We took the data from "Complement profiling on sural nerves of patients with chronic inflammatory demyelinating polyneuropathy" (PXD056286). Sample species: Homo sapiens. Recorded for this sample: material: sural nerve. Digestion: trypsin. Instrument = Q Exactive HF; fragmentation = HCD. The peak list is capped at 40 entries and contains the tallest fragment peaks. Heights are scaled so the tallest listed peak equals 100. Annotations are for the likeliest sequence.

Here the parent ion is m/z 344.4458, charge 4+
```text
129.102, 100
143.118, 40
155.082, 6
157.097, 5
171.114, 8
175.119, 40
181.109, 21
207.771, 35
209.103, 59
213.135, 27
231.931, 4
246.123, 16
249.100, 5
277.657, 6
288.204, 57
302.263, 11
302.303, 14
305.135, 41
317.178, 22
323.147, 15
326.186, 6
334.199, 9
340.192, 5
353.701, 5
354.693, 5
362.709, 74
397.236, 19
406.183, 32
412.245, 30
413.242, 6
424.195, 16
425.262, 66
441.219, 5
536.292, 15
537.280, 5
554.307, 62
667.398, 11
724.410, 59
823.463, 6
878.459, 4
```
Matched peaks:
129.102 → internal VG-CO
362.709 → y6++
425.262 → y3
554.307 → y4
209.103 → b2
724.410 → y6
288.204 → y2
305.135 → b3-H2O
175.119 → y1
143.118 → internal GL-CO
406.183 → b4-H2O
412.245 → y7++
213.135 → y3++
317.178 → b6-H2O++
181.109 → a2
424.195 → b4
323.147 → b3
536.292 → y4-H2O
667.398 → y5
334.199 → y5++
171.114 → internal GL
277.657 → y4++
326.186 → b6++
413.242 → y11+++
340.192 → precursor-NH3++++
353.701 → y6-H2O++
354.693 → b7++
157.097 → internal VG
537.280 → y4-NH3
Best match: HANTKVGLEHLR, probability 99%
Mods: none | Formula: C59H99N21O17 | Error: +1.0 ppm | From protein: Collagen alpha-3(VI) chain (COL6A3, P12111) | Protein positions: 1716-1727 | Organism: Homo sapiens | Neutral mass: 1373.754 Da